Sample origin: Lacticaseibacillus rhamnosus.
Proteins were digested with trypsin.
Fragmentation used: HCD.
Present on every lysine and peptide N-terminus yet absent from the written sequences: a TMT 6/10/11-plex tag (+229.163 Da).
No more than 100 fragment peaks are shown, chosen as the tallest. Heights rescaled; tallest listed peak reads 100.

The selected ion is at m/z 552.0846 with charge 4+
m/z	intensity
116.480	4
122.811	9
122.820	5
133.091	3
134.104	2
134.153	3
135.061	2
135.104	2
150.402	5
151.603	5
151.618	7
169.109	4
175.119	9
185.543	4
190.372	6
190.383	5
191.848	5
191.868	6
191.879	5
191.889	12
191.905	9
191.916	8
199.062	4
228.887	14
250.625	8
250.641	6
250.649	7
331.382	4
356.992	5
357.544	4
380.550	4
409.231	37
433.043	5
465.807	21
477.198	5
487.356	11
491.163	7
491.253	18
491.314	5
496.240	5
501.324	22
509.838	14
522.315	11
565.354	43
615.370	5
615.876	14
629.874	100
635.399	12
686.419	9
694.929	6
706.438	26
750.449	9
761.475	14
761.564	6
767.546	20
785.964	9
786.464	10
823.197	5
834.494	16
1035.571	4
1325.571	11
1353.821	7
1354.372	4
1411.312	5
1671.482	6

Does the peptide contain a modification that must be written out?
No modifications to list.

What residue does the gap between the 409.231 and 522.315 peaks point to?
It works out to 113.084, which fits leucine or isoleucine (L/I) (residue mass 113.084).

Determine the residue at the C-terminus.
Arginine, R.

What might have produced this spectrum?
KTLEAQEIQAILPHR
Estimated confidence: 99%
Alternatives: none close

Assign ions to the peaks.
175.12 y1; 409.23 y3; 522.32 y4; 635.40 y5; 706.44 y6; 834.49 y7; 465.81 b4++; 501.32 b5++; 565.35 b6++; 629.87 b7++; 686.42 b8++; 750.45 b9++; 785.96 b10++; 1353.82 b8-H2O; 786.46 b10++ iso1

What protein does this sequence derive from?
3-hydroxyacyl-[acyl-carrier-protein] dehydratase (fabZ, A0A0D6U5M7), residues 6 to 20.

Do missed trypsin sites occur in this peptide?
1 (after K1).

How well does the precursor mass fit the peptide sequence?
A theoretical m/z of 552.0834 puts the error at +2.1 ppm.

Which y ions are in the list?
y1, y3, y4, y5, y6 and y7.